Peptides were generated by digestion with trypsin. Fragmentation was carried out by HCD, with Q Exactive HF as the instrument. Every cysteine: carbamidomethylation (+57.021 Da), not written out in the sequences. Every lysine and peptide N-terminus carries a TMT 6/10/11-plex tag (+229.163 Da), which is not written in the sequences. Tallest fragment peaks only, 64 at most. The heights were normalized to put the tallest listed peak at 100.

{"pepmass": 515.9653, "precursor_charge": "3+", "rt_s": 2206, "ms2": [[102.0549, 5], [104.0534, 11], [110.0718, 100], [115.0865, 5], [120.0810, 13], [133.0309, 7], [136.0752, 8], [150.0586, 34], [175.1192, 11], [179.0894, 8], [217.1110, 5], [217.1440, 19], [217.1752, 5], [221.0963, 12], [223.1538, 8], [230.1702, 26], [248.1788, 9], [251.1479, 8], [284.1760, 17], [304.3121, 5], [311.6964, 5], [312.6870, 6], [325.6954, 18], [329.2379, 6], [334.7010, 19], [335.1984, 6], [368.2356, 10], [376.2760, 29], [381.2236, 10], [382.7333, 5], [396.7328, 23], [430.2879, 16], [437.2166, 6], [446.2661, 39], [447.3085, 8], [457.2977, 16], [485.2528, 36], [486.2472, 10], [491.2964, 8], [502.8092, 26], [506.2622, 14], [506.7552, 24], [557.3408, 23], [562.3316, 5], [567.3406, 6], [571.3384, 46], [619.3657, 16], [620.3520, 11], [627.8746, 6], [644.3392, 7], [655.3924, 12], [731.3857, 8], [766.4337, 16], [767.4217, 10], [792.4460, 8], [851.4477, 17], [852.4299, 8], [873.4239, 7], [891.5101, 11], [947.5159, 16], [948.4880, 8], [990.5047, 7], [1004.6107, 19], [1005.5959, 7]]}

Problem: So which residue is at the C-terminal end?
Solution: It is methionine (M).

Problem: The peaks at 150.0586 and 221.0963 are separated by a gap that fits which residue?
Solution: The peaks are 71.0377 apart, matching alanine (A) with residue mass 71.0371.

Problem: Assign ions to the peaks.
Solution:
- 150.06: y(1) +M
- 221.10: y(2) +A
- 329.24: b(1) +V
- 457.30: b(2) +Q
- 655.39: b(4) +PT
- 396.73: b(5)^2+ +H
- 446.27: b(6)^2+ +V
- 1004.61: b(7) +I
- 502.81: b(7)^2+
- 571.34: b(8)^2+ +H
- 627.87: b(9)^2+ +L
- 562.33: b(8)-H2O^2+
- 619.37: b(9)-NH3^2+
- 104.05: imm M
- 110.07: imm H
- 230.17: intact tag

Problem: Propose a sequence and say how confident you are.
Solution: VQPTHVIHLAAM
Confidence in the match: very high

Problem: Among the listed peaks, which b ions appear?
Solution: b1, b2, b4, b5, b6, b7, b8 and b9.

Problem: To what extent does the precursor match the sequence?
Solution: Error +2.6 ppm vs. calculated m/z 515.9639.